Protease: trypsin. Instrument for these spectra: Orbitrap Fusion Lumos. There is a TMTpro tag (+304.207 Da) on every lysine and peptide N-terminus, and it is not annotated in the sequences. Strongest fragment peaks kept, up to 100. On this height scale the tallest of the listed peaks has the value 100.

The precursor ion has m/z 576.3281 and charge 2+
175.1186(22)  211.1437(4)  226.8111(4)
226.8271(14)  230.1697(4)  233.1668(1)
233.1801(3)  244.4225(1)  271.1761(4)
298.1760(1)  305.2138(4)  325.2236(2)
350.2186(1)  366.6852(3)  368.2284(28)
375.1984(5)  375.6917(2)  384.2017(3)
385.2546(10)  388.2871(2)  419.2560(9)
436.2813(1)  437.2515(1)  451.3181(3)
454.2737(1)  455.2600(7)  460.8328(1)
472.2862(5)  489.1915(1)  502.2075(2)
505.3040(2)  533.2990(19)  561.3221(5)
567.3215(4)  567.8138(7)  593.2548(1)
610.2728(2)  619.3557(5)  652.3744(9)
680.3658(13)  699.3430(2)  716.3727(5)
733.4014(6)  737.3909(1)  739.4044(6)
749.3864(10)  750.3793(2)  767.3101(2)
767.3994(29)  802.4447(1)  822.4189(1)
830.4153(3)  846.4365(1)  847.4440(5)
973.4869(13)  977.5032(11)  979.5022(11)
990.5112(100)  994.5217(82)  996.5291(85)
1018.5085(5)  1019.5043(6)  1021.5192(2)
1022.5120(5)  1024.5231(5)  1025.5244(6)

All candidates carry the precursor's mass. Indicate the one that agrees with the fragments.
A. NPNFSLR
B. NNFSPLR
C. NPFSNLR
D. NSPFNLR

Select B (NNFSPLR). Match counts for b and y ions: 3 for A, 9 for B, 3 for C and 3 for D.

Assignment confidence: 99%
Peak identities:
  175.1186 y1
  271.1761 y2-NH3
  298.1760 internal-SPL
  305.2138 tag ion
  368.2284 y3-NH3
  385.2546 y3
  419.2560 b1
  454.2737 y4-H2O
  455.2600 y4-NH3
  472.2862 y4
  505.3040 a2
  533.2990 b2
  567.3215 p-H2O 2+
  567.8138 p-NH3 2+
  619.3557 y5
  652.3744 a3
  680.3658 b3
  716.3727 y6-NH3
  733.4014 y6
  739.4044 a4
  749.3864 b4-H2O
  750.3793 b4-NH3
  767.3994 b4
  846.4365 b5-H2O